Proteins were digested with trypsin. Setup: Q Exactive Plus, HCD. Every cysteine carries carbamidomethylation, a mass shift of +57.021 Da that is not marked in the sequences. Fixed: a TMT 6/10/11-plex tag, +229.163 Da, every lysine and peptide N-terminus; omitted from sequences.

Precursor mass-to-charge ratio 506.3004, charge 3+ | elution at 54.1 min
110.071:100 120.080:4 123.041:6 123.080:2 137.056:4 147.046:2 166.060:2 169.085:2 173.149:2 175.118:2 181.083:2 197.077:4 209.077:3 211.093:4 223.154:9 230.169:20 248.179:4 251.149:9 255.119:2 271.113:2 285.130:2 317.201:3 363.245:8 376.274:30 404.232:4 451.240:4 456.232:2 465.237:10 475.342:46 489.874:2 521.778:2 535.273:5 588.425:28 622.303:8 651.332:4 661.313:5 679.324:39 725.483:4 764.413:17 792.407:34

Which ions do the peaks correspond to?
376.274 y1 +K
475.342 y2 +V
588.425 y3 +L
725.483 y4 +H
363.245 y4++
317.201 b1 +S
404.232 b2 +S
535.273 b3 +M
622.303 b4 +S
679.324 b5 +G
792.407 b6 +L
465.237 b7++ +H
521.778 b8++ +L
661.313 b5-H2O
456.232 b7-H2O++
651.332 a5
764.413 a6
223.154 internal-LH-CO
251.149 internal-LH
110.071 imm H
230.169 cleaved tag

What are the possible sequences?
SSMSGLHLVK (almost certain, 99%)

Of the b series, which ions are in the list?
b1, b2, b3, b4, b5, b6, b7 and b8.

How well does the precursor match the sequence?
The m/z calculates to 506.3022, so the error is -3.6 ppm.

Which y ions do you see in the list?
y1, y2, y3 and y4.

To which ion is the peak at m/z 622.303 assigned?
The peak at m/z 622.303 belongs to b4, i.e. the first 4 residues (SSMS), charge 1+.